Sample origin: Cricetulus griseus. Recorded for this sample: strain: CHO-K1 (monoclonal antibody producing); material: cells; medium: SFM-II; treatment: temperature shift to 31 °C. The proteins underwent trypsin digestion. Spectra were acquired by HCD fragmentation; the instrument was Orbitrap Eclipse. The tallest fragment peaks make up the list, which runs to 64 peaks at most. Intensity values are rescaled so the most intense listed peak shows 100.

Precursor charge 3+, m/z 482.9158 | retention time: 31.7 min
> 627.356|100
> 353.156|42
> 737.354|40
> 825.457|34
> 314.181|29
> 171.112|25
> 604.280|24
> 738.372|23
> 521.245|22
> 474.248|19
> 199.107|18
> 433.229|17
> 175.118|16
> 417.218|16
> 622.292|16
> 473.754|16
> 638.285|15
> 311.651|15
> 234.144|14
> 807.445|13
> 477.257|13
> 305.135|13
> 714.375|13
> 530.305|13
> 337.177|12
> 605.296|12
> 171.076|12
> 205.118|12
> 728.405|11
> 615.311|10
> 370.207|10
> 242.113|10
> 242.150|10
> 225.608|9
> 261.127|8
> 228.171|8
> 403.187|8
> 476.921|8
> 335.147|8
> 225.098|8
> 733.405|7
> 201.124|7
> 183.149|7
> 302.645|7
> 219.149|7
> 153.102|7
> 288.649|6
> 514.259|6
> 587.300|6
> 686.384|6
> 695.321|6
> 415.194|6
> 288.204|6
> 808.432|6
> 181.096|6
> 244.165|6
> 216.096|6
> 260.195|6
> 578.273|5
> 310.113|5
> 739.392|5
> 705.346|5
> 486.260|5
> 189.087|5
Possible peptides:
1. HSQPATPTPLQNR, probability 0.99
Chemical formula: C61H99N21O20 | Mass error: -8.3 ppm | Backbone bonds with an ion: 10 of 12 | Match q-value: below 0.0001 | Residues whose order the peaks leave open: H1-S2, Q11-N12
Ions assigned:
175.118	y(1)
417.218	y(3)
530.305	y(4)
627.356	y(5)
314.181	y(5)++
728.405	y(6)
825.457	y(7)
225.098	b(2)
353.156	b(3)
225.608	b(4)++
521.245	b(5)
261.127	b(5)++
622.292	b(6)
311.651	b(6)++
807.445	y(7)-H2O
808.432	y(7)-NH3
335.147	b(3)-H2O
604.280	b(6)-H2O
302.645	b(6)-H2O++
476.921	prec-H2O+++
171.112	TP-CO internal
181.096	TP-H2O internal
199.107	TP internal
216.096	SQ internal
242.150	LQ internal
477.257	prec-H2O+++ 13C